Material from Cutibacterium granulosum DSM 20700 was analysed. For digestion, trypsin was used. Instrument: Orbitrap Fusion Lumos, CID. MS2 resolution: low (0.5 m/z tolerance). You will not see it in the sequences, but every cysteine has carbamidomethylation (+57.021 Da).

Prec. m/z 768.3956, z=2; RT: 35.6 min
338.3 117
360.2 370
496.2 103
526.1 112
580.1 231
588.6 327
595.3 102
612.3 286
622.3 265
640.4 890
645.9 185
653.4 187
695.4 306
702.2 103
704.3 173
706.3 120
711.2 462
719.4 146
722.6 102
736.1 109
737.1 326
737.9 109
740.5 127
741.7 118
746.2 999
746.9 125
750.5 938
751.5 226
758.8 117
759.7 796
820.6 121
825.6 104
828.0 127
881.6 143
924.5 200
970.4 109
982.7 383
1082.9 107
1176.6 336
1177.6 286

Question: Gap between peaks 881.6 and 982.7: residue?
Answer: A difference of 101.1 is observed; it matches threonine (T), residue mass 101.0.

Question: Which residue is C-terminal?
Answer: K (lysine).

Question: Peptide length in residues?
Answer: The peptide has 14 residues.

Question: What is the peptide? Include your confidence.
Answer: DMIGHTIGVHDGRK
Conf.: 0.99

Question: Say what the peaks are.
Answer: 612.3: y_5, 881.6: y_8 +IGV, 982.7: y_9 +T, 825.6: b_8, 924.5: b_9 +V, 695.4: b_13++, 595.3: y_5-NH3, 740.5: a_7, 360.2: b_3 or y_3, 588.6: y_11++ or b_11++, 711.2: y_13++ or y_6, 1176.6: y_11 or b_11, 759.7: p-H2O++

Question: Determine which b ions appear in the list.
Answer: b8, b9 and b13.

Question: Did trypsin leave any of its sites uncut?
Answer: 1 missed, following R13.